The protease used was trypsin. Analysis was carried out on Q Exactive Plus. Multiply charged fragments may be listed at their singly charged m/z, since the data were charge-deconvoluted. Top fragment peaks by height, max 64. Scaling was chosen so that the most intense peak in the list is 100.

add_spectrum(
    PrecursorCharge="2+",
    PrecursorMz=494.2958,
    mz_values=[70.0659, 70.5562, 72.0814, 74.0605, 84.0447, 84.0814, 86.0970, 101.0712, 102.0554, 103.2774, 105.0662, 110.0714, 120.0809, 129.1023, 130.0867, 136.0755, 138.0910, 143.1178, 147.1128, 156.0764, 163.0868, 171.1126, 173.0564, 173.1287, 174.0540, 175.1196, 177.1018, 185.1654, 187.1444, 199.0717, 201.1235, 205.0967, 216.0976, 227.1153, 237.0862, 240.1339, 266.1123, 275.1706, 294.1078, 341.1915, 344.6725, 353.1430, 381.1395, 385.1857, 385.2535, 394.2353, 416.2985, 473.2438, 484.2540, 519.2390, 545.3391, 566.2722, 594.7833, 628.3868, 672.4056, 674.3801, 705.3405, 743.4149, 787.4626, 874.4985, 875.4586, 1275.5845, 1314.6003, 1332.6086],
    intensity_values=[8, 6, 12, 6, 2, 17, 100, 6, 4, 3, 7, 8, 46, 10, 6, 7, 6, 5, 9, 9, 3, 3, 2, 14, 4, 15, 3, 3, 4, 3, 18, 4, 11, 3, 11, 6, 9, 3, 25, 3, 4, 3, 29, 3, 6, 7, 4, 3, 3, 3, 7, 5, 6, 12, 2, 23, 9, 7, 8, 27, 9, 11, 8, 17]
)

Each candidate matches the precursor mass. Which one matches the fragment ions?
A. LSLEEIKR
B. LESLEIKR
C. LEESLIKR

Selected: A, LSLEEIKR. b and y ion matches: 8 for A, 4 for B and 3 for C.

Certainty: 0.99
Ion assignments:
mz,ion
84.0447,imm. E-H2O
84.0814,imm. K-NH3
86.0970,imm. L/I
102.0554,imm. E
173.1287,a2
175.1196,y1
201.1235,b2
394.2353,y6²⁺
416.2985,y3
545.3391,y4
674.3801,y5
787.4626,y6
874.4985,y7